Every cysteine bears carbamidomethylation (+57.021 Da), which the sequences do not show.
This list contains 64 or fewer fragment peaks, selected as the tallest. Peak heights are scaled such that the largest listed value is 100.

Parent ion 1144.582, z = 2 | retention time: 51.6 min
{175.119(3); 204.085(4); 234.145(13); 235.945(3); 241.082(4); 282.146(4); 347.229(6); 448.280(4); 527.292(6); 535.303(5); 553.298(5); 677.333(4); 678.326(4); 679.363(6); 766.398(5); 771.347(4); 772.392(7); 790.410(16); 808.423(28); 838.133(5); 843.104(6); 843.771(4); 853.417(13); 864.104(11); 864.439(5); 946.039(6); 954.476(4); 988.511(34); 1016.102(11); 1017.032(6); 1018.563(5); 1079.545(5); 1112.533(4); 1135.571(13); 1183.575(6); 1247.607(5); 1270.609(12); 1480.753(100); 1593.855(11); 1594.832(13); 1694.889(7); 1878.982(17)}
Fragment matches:
mz,ion
234.145,y2+
282.146,internal-PPS
347.229,y3+
448.280,y4+
535.303,y5+
677.333,b8-H2O+
679.363,y7+
766.398,y8+
790.410,b9-H2O+
808.423,b9+
853.417,y9+
954.476,y10+
988.511,y20++
1017.032,y21++
1018.563,b11+
1135.571,prec-H2O++
1183.575,y12+
1270.609,y13+
1480.753,y15+
1593.855,y16+
1694.889,y17+
1878.982,y19+
Proposed sequence: GPTGPPSTLPLSTQTSSGSSTLSK
Confidence: high
PTMs: none
Theoretical neutral mass: 2287.1543 Da
Protein: Arf-GAP with SH3 domain, ANK repeat and PH domain-containing protein 1 (ASAP1, Q9ULH1)
Organism: Homo sapiens
Observed mass: 2287.149 Da
Residues the ladder does not order: G1-T3, P6-S7, P10-L11, T13-Q14, G18-S19, S23-K24

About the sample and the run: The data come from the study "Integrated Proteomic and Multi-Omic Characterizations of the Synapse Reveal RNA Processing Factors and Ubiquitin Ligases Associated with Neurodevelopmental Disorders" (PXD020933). Organisms in this study: Homo sapiens and Mus musculus. Sample details: strain: hiPSC-derived induced neurons; material: induced neurons; time: 3 weeks; extract: postsynaptic density fraction. Proteolysis: trypsin. Instrument: Q Exactive (fragmentation by HCD).